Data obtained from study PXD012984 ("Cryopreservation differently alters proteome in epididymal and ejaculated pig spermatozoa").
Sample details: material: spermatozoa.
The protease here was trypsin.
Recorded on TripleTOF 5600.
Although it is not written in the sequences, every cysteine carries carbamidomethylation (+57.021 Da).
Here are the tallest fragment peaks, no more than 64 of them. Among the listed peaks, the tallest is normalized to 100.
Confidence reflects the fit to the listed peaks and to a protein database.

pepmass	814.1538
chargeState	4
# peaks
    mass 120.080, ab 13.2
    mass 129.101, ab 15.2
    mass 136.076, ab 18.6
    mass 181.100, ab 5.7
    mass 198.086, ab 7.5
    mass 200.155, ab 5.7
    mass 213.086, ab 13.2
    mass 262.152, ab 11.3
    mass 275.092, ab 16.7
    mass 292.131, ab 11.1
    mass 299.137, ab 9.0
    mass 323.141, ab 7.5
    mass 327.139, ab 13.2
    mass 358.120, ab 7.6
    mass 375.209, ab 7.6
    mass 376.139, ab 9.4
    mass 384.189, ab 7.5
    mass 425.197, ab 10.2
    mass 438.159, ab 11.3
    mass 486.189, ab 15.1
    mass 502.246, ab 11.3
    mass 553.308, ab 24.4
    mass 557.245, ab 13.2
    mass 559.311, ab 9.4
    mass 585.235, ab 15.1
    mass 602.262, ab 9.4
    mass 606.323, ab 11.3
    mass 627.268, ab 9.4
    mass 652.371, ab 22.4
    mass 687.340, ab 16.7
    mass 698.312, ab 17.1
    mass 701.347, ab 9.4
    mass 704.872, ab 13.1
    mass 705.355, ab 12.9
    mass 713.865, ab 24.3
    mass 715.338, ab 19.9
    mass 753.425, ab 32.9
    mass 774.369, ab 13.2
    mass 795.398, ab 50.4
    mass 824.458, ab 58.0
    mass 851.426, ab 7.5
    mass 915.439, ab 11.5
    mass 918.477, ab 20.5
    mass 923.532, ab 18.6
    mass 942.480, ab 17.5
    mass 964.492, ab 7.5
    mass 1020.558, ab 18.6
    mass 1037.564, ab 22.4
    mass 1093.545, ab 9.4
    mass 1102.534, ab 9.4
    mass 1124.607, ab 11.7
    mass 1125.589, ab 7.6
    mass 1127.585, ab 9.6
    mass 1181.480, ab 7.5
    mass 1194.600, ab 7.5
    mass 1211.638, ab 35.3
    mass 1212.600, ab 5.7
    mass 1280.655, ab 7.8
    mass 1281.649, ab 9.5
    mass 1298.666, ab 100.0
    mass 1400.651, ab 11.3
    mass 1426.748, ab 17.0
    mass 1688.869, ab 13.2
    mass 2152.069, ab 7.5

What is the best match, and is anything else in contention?
AGPDNFLKVCGGTTFVYQSSSNVATVKYSR (secure)

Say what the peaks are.
120.080 [imm. F] | 136.076 [imm. Y] | 213.086 [internal PD] | 262.152 [y2] | 292.131 [internal YQ] | 323.141 [b4-18] | 438.159 [b5-17] | 553.308 [y4] | 585.235 [b6-17] | 602.262 [b6] | 606.323 [y11(2+)] | 652.371 [y5] | 698.312 [b7-17] | 704.872 [y13-18(2+)] | 705.355 [y13-17(2+)] | 713.865 [y13(2+)] | 715.338 [b7] | 753.425 [y6] | 774.369 [b15-18(2+)] | 795.398 [y14(2+)] | 824.458 [y7] | 918.477 [y16(2+)] | 923.532 [y8] | 1020.558 [y9-17] | 1037.564 [y9] | 1102.534 [b10] | 1124.607 [y10] | 1194.600 [y11-17] | 1211.638 [y11] | 1280.655 [y12-18] | 1281.649 [y12-17] | 1298.666 [y12] | 1400.651 [b14-18] | 1426.748 [y13] | 1688.869 [y15] | 2152.069 [y20]

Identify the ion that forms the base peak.
The peak at m/z 1298.666 is assigned to y12, which represents the last 12 residues (SSSNVATVKYSR), charge 1+.

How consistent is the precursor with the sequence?
The computed m/z is 814.1541; the error is therefore -0.4 ppm.